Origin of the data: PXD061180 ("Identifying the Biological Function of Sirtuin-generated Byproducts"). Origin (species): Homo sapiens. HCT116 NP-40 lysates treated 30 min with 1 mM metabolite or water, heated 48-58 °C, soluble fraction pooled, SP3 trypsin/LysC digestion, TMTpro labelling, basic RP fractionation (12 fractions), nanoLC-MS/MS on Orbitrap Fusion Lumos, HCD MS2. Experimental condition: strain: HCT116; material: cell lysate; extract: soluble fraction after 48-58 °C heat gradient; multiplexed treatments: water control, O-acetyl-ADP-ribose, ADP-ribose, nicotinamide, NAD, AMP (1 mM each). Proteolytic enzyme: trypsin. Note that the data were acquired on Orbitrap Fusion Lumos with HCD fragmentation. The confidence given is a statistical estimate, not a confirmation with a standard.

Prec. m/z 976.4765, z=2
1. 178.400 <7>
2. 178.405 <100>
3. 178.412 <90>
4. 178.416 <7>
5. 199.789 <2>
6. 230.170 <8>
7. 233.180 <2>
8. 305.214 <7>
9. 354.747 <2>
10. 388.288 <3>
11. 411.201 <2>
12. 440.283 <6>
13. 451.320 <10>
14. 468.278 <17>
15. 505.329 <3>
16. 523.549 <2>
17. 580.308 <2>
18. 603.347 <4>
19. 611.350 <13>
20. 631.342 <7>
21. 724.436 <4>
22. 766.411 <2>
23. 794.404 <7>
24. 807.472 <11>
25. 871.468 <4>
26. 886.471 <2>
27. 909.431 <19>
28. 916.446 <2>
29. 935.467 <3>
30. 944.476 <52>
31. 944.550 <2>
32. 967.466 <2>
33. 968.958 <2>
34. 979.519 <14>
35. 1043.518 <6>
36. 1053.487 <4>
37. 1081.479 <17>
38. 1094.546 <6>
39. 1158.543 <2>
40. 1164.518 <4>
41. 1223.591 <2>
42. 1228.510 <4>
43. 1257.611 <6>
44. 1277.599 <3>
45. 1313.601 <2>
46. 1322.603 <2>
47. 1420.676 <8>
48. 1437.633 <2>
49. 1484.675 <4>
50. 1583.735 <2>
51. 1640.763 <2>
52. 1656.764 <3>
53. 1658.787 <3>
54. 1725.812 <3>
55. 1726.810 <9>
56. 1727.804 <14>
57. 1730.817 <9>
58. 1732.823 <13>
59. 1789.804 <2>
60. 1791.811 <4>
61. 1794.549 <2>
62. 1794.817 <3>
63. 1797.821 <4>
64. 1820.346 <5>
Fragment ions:
cleaved tag 305.214
a1 440.283
y1 451.320
b1 468.278
a2 603.347
y2 611.350
b2 631.342
y3 724.436
a3 766.411
b3 794.404
y4-64 807.472
y4 871.468
b4 909.431
prec-64^2 944.476
prec-18^2 967.466
y6-64 979.519
y6 1043.518
a6 1053.487
b6 1081.479
y7-64 1094.546
y7 1158.543
b7-64 1164.518
b7 1228.510
y8-64 1257.611
b8-64 1277.599
y9-64 1420.676
b9-64 1437.633
y9 1484.675
Peptide call: [TMTpro]-YYYDGDM[Oxidation]IC[Carbamidomethyl]K[TMTpro] (99%)
Mods: a TMTpro tag on the N-terminus, oxidation on M7, carbamidomethylation on C9 and a TMTpro tag on K10
Theoretical neutral mass: 1950.9353 Da
Precursor error: +1.6 ppm
Cleavages seen: 8 of 9
Protein match: GA-binding protein alpha chain (GABPA, Q06546)
Position in protein: 380-389
Protein's organism: Homo sapiens
Order not fixed by the main ion series: G5-D6